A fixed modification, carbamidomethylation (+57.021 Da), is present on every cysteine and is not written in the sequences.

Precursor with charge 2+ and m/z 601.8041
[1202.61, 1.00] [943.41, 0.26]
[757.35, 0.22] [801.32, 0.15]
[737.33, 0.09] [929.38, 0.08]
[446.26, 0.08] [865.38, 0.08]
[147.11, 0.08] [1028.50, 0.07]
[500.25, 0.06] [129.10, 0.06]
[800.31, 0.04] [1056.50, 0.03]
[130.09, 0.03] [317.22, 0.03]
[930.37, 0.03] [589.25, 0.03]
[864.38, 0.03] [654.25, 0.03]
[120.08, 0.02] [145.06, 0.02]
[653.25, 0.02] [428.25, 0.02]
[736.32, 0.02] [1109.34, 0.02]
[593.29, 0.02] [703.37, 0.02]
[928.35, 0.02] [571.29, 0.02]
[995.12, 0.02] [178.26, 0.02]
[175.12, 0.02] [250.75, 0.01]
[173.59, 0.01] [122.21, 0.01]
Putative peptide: RVEDAADEGIK (99%)
PTMs: none; Elemental formula: C49H83N15O20; Backbone bonds with an ion: 6 of 10; Organism: Trichoplusia ni; Measured neutral mass: 1201.594 Da; Residues the ladder does not order: R1-D4, A6-D7
What each peak is:
- y1, 147.11
- y3, 317.22
- y4, 446.26
- y7, 703.37
- b4, 500.25
- b5, 571.29
- b7, 757.35
- b9, 943.41
- b10, 1056.50
- y1-H2O, 129.10
- y1-NH3, 130.09
- y4-H2O, 428.25
- y10-H2O, 1028.50
- prec-NH3^2, 593.29
- prec, 1202.61

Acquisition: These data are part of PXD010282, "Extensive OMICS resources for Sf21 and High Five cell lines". The study's record names Spodoptera frugiperda and Trichoplusia ni. Sample details: strain: High Five; material: cells; extract: tryptic peptides, high pH reversed-phase prefractionated; method: MaxQuant Andromeda peak list, HCD FTMS. Proteolytic enzyme: trypsin. Note that fragments of known charge are reported as if singly charged.